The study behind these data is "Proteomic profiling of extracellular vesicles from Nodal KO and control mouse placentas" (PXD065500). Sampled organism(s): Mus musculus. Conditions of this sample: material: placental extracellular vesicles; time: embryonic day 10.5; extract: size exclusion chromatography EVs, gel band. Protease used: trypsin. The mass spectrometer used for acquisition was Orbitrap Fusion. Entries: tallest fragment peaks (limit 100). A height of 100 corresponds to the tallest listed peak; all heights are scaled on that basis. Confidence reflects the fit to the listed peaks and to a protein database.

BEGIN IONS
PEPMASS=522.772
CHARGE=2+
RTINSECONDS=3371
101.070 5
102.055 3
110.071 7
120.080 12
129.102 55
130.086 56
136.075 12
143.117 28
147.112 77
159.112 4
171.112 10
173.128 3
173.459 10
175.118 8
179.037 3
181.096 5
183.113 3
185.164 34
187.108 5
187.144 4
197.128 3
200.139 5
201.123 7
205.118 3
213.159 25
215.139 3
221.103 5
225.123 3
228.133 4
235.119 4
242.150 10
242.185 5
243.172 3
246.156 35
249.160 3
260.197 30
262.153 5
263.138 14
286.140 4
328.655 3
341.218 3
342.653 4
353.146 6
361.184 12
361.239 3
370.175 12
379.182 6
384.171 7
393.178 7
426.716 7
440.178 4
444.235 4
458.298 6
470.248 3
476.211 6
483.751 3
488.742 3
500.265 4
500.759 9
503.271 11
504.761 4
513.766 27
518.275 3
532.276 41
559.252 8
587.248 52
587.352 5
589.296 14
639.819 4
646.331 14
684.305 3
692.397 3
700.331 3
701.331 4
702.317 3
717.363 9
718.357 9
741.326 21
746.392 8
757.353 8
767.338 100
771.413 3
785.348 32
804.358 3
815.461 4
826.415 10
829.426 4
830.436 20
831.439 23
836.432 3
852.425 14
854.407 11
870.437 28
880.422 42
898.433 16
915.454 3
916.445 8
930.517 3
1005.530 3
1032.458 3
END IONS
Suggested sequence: NYKYDTLK
Estimated probability: 98%
Modifications: none; Bond coverage: 3 of 7; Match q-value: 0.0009; Order taken from the database: N1-D5
Annotated peaks: 129.102 [y1-H2O] | 130.086 [y1-NH3] | 136.075 [immonium Y] | 147.112 [y1] | 242.185 [y2-H2O] | 243.172 [y2-NH3] | 260.197 [y2] | 342.653 [b5²⁺] | 361.239 [y3] | 384.171 [b6-H2O²⁺] | 393.178 [b6²⁺] | 513.766 [p-H2O²⁺] | 684.305 [b5] | 757.353 [a6] | 767.338 [b6-H2O] | 785.348 [b6] | 870.437 [a7] | 880.422 [b7-H2O] | 898.433 [b7]